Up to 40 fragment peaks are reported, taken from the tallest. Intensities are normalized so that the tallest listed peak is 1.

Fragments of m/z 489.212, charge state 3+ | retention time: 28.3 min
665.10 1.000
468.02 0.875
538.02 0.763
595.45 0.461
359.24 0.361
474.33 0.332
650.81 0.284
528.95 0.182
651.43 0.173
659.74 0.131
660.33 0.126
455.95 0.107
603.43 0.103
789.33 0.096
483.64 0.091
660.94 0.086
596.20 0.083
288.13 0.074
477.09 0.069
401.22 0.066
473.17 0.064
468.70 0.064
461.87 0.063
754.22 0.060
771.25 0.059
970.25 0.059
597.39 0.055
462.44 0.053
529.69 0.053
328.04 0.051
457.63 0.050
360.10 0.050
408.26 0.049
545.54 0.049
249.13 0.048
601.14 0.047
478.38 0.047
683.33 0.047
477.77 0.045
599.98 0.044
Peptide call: M[Oxidation]EDERDAEDAIR 0.99
Calculated monoisotopic mass: 1464.6151 Da | Explained intensity: 47% | Backbone bonds with an ion: 9 of 11 | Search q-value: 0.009 | Precursor neutral mass: 1464.614 Da | Residues whose order the peaks leave open: D6-A7, I11-R12
Identified fragments:
m/z 288.13: y2
m/z 359.24: y3
m/z 474.33: y4
m/z 603.43: y5
m/z 789.33: y7
m/z 473.17: y8++
m/z 538.02: y9++
m/z 595.45: y10++
m/z 659.74: y11++
m/z 528.95: y9-H2O++
m/z 650.81: y11-H2O++
m/z 249.13: a2
m/z 483.64: precursor-H2O+++
m/z 360.10: y3 isotope

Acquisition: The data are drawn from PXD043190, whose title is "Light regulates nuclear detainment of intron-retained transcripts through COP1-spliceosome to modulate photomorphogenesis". Sampled organism(s): Arabidopsis thaliana. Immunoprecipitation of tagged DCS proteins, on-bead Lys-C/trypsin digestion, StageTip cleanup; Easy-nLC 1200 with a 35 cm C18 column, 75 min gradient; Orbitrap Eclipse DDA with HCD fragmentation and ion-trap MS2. The sample: genotype: DCS5 overexpression (YFP tag); treatment: immunoprecipitation bait DCS5 (YFP tag). Protease used: trypsin. Ions fragmented via HCD. Low-resolution MS/MS; allow 0.5 m/z on fragment masses.